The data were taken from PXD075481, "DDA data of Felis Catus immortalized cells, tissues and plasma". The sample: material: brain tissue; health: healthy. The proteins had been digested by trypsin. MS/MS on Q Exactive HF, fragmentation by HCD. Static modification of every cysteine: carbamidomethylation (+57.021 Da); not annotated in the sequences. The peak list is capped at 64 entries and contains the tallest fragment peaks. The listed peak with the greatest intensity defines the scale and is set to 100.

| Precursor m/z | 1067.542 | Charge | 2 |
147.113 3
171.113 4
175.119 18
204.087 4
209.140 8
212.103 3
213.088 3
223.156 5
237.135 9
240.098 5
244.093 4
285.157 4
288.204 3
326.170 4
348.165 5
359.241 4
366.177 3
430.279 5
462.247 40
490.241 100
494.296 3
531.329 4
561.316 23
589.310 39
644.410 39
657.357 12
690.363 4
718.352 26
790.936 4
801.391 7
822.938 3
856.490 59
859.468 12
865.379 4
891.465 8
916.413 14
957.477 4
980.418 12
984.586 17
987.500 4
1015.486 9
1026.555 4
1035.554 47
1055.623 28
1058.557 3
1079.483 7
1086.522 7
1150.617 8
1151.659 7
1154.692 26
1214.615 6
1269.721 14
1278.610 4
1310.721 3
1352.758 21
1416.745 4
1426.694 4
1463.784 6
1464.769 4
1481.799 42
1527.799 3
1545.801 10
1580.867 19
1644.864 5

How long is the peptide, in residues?
19 residues.

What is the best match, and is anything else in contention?
(pyro)-QQIHVEM(ox)DVAKPDLTAALR [0.99]

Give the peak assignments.
490.241 [b4]; 856.490 [y8]; 1035.554 [precursor-CH4SO++]; 1481.799 [y14-CH4SO]; 462.247 [a4]; 644.410 [y6]; 589.310 [b5]; 1055.623 [y10]; 718.352 [b6]; 1154.692 [y11]; 561.316 [a5]; 1352.758 [y13-CH4SO]; 1580.867 [y15-CH4SO]; 175.119 [y1]; 984.586 [y9]; 1269.721 [y12]; 916.413 [b8-CH4SO]; 980.418 [b8]; 859.468 [y16-CH4SO++]; 1545.801 [y14]; 1015.486 [b9-CH4SO]; 237.135 [int. HV]; 209.140 [int. HV-CO]; 891.465 [y16++]; 1086.522 [b10-CH4SO]; 1079.483 [b9]; 801.391 [b7-CH4SO]; 1214.615 [b11-CH4SO]; 430.279 [y4]; 240.098 [b2]; 348.165 [int. HVE-H2O]; 1644.864 [y15]; 531.329 [y5]; 1416.745 [y13]; 1278.610 [b11]; 171.113 [int. VA]; 1426.694 [b13-CH4SO]; 790.936 [y15-CH4SO++]; 326.170 [int. PDL]; 359.241 [y3]; 690.363 [a6]; 822.938 [y15++]; 288.204 [y2]; 213.088 [int. PD]; 1058.557 [precursor-H2O++]; 1527.799 [y14-H2O]; 212.103 [a2]; 366.177 [int. HVE]

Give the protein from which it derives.
Glial fibrillary acidic protein (GFAP, A0ABI7WV05), residues 218 to 236.

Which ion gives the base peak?
m/z 490.241: b4, the first 4 residues (QQIH), charge 1+.